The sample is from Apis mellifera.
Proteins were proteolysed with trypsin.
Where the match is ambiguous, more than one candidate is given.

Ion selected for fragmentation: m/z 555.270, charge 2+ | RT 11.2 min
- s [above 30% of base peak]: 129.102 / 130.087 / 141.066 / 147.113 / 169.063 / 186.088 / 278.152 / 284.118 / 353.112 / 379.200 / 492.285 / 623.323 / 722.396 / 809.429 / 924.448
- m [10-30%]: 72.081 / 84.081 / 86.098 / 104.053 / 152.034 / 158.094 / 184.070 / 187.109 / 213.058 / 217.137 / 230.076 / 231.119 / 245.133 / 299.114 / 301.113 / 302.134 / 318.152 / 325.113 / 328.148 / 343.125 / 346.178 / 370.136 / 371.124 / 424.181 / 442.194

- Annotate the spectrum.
  147.11 y1+ +K, 278.15 y2+ +M, 379.20 y3+ +T, 492.29 y4+ +L, 623.32 y5+ +M, 722.40 y6+ +V, 809.43 y7+ +S, 924.45 y8+ +D, 186.09 b2+ +AN, 301.11 b3+ +D, 129.10 y1-H2O+, 130.09 y1-NH3+, 169.06 b2-NH3+, 370.14 b4-H2O+, 371.12 b4-NH3+, 158.09 a2+, 187.11 int(SV), 217.14 int(ML-CO), 230.08 int(ND), 231.12 int(VM), 245.13 int(ML), 302.13 int(DSV), 318.15 int(SVM), 346.18 int(MLT), 72.08 imm V, 84.08 imm K-NH3, 86.10 imm L/I, 104.05 imm M

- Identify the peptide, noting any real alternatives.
  ANDSVMLTMK (high)

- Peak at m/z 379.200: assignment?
  The ion y3+ accounts for m/z 379.200: the last 3 residues (TMK), charge 1+.

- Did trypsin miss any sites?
  No.